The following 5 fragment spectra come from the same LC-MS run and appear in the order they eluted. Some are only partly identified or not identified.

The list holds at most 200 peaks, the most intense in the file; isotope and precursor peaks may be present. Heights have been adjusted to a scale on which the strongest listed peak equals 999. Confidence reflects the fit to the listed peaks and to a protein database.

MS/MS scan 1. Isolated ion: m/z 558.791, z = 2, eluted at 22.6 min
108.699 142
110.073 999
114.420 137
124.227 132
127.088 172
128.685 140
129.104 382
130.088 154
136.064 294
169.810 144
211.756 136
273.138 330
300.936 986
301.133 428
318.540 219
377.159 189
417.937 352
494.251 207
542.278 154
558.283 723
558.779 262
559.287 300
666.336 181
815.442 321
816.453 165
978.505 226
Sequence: HYGALQGQNK as its M+1 isotope [0.80] / none of these [0.20]
What each peak is:
- immonium H, 110.07
- y1-H2O, 129.10
- y1-NH3, 130.09
- a2, 273.14
- b2, 301.13
- b5, 542.28
- p^2, 558.28
- p^2 13C, 558.78
- y8, 815.44
- y9, 978.51

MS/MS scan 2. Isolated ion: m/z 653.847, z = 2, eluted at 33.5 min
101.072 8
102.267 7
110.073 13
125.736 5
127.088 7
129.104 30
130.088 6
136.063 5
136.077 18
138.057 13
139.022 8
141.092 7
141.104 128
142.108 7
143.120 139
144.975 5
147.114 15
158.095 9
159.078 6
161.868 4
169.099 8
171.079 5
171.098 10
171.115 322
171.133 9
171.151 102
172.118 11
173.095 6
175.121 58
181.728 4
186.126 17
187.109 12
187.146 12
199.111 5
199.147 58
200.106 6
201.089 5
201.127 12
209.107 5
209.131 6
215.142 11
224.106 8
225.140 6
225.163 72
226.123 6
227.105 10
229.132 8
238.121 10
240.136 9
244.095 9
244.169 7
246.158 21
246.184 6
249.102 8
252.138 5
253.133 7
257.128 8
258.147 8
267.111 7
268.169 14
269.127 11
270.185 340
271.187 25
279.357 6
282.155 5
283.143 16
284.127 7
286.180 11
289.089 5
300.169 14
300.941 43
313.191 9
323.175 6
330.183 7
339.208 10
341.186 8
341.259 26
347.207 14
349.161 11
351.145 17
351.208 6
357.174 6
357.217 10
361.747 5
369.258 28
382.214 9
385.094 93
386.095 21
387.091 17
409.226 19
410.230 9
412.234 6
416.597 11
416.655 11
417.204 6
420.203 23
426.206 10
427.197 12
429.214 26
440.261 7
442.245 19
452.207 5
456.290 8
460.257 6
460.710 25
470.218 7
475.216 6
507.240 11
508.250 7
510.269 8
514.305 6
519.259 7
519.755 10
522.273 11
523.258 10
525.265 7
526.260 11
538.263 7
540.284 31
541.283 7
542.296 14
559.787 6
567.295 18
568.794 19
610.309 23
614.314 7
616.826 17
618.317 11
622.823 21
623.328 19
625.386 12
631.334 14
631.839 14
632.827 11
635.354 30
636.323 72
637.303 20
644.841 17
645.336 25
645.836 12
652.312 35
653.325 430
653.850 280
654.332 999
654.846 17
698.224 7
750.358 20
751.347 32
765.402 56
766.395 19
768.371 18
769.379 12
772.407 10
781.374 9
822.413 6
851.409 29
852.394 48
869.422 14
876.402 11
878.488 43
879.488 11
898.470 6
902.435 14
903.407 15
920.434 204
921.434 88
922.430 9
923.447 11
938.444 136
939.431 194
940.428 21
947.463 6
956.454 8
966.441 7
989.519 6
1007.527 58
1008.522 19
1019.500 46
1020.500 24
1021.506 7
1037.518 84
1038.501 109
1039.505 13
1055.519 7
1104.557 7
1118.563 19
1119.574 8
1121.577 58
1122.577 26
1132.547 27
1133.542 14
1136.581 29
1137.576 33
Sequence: no peptide assigned

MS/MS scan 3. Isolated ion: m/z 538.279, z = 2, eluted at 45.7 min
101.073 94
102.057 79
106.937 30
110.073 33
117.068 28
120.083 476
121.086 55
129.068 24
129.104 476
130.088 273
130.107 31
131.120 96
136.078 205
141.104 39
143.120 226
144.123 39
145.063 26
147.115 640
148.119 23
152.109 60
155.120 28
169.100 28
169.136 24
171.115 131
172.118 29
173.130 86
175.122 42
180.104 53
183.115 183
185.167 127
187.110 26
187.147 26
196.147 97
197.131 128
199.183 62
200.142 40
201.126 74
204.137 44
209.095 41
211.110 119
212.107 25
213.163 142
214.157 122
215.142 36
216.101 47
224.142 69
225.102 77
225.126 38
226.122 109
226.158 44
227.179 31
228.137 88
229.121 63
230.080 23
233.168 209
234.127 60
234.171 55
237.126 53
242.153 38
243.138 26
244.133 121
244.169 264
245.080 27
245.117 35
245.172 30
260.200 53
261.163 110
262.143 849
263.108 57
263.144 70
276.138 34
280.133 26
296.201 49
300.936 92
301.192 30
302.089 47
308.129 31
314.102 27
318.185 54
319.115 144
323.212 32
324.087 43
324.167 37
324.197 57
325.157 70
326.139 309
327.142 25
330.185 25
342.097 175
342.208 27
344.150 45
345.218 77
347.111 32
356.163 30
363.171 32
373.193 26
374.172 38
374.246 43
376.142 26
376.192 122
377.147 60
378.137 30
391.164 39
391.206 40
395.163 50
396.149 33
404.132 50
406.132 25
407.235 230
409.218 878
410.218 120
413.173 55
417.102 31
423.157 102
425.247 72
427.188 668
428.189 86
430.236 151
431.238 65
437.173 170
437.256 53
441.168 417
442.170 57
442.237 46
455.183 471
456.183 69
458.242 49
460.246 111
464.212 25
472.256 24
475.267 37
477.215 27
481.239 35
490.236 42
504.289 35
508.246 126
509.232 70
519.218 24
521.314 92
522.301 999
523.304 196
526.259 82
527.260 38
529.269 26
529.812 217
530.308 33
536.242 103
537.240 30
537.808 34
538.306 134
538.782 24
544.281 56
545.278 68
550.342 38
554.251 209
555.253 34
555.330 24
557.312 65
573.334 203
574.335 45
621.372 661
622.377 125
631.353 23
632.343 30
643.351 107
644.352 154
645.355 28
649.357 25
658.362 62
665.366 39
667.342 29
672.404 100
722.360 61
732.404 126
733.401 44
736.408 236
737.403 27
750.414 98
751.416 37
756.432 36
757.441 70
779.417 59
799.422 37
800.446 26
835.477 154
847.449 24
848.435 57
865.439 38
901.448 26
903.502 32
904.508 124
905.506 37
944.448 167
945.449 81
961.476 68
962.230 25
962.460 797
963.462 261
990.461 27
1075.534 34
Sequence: IN(-17.03)DEVLFDK [0.65] / none of these [0.35]
What each peak is:
- immonium E, 102.06
- immonium F, 120.08
- immonium F 13C, 121.09
- y1-H2O, 129.10
- y1-NH3, 130.09
- y1-H2O 13C, 130.11
- y1, 147.12
- y1 13C, 148.12
- a2, 183.12
- VL-CO internal, 185.17
- EV-CO internal, 201.13
- b2, 211.11
- VL internal, 213.16
- EV internal, 229.12
- LF-CO internal, 233.17
- LF-CO internal 13C, 234.17
- y2-H2O, 244.13
- DE internal, 245.08
- y2-NH3, 245.12
- LF internal, 261.16
- y2, 262.14
- FD internal, 263.11
- y2 13C, 263.14
- b3-H2O, 308.13
- N(-17.03)DE-H2O internal, 324.09
- EVL-H2O internal, 324.20
- b3, 326.14
- b3 13C, 327.14
- N(-17.03)DE internal, 342.10
- EVL internal, 342.21
- DEV internal, 344.15
- LFD internal, 376.19
- y3-H2O, 391.21
- y3, 409.22
- y3 13C, 410.22
- a4, 427.19
- a4 13C, 428.19
- b4-H2O, 437.17
- N(-17.03)DEV internal, 441.17
- N(-17.03)DEV internal 13C, 442.17
- b4, 455.18
- b4 13C, 456.18
- y4-H2O, 504.29
- y4, 522.30
- y4 13C, 523.30
- a5, 526.26
- a5 13C, 527.26
- p-H2O^2, 529.27
- b5-H2O, 536.24
- b5-H2O 13C, 537.24
- b5, 554.25
- b5 13C, 555.25
- y5, 621.37
- y5 13C, 622.38
- b6, 667.34
- y6-H2O, 732.40
- y6-H2O 13C, 733.40
- y6, 750.41
- y6 13C, 751.42
- y7, 865.44
- y8-H2O, 944.45
- y8-H2O 13C, 945.45
- y8, 962.46
- y8 13C, 963.46

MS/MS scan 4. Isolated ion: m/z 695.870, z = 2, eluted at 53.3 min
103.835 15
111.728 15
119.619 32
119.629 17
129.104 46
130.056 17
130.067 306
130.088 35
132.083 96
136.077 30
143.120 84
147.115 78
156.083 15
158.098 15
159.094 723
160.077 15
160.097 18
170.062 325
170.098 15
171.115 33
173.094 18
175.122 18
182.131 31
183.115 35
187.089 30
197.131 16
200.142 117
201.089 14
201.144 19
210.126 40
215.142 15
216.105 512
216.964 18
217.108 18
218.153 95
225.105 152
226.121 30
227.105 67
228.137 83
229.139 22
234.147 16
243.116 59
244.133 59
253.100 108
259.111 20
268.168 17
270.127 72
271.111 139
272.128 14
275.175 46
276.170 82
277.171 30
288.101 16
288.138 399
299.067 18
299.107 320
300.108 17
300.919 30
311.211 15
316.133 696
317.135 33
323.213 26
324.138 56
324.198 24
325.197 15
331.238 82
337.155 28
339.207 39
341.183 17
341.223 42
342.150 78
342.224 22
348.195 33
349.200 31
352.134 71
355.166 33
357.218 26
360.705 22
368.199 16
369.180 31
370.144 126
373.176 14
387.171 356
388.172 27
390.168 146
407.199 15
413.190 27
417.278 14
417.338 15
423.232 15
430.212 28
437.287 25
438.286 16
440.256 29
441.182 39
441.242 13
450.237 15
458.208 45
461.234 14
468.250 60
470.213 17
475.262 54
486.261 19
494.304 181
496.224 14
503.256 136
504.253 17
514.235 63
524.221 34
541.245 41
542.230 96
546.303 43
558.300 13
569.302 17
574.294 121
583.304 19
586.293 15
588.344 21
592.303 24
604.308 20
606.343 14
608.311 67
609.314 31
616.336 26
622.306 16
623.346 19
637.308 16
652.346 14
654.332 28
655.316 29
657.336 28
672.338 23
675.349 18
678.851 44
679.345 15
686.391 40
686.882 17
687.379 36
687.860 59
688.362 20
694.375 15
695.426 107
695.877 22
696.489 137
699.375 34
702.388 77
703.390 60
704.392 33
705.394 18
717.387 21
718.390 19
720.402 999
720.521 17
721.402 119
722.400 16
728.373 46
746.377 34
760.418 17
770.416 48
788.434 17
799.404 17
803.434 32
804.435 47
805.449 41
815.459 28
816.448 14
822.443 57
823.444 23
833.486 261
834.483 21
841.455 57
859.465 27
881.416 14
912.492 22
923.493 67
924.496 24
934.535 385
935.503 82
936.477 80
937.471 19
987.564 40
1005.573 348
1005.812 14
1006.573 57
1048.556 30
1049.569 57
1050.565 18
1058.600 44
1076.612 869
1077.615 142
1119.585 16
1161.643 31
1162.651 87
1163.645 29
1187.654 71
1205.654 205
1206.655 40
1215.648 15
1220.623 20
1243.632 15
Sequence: GITN(-17.03)VTTIFADGAK [0.40] / none of these [0.60]
What each peak is:
- y1-H2O, 129.10
- y1-NH3, 130.09
- a2, 143.12
- y1, 147.12
- b2, 171.12
- y2-H2O, 200.14
- y2-H2O 13C, 201.14
- y2, 218.15
- y3, 275.18
- b4, 369.18
- y4-NH3, 373.18
- a5, 440.26
- b5-H2O, 450.24
- b5, 468.25
- b6, 569.30
- y6, 608.31
- y6 13C, 609.31
- p^2, 695.88
- y8-H2O, 804.44
- y8, 822.44
- y8 13C, 823.44
- b9-H2O, 912.49
- y9, 923.49
- y9 13C, 924.50
- y11, 1119.59
- y12, 1220.62

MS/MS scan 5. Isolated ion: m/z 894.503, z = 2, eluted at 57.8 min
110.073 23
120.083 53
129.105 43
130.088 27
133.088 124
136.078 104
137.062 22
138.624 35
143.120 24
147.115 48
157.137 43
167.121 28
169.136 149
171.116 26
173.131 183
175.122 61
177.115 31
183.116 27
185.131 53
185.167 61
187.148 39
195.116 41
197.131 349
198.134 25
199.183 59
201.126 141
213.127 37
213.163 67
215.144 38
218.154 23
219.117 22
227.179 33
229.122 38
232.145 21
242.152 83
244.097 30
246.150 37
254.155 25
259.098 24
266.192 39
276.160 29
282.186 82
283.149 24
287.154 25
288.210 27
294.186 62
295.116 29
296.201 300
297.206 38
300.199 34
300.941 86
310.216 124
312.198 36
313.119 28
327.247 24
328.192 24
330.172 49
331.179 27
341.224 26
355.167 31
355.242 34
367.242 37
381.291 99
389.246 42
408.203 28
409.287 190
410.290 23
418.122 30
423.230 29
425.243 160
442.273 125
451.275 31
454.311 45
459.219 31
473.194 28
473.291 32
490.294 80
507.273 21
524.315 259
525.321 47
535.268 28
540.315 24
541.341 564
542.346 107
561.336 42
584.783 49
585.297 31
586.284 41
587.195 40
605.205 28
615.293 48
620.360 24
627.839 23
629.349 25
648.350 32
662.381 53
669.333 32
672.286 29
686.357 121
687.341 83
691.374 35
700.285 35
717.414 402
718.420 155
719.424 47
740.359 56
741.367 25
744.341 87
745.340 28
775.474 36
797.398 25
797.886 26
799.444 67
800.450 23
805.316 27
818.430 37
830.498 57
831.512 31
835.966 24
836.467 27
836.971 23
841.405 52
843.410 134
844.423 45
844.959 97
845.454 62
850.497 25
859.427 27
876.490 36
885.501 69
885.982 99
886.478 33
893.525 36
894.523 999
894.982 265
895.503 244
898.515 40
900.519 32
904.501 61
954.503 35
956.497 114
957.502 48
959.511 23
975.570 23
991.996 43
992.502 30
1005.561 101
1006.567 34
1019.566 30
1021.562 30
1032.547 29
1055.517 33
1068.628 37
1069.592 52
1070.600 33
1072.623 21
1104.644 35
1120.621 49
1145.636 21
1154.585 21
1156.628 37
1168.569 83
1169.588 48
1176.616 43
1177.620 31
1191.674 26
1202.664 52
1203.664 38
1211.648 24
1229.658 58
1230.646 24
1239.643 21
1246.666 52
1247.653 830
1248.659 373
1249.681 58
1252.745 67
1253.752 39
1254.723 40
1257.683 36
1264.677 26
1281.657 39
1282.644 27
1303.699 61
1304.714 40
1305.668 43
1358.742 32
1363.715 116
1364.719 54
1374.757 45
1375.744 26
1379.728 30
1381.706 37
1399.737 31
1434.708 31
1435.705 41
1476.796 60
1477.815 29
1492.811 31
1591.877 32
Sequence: no reliable match

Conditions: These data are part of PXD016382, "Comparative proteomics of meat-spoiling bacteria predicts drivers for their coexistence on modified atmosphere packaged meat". Sample details: material: bacterial cells; medium: meat simulation medium; time: exponential growth phase. Digested with trypsin. The instrument in this experiment was Q Exactive HF-X; ions were fragmented by HCD.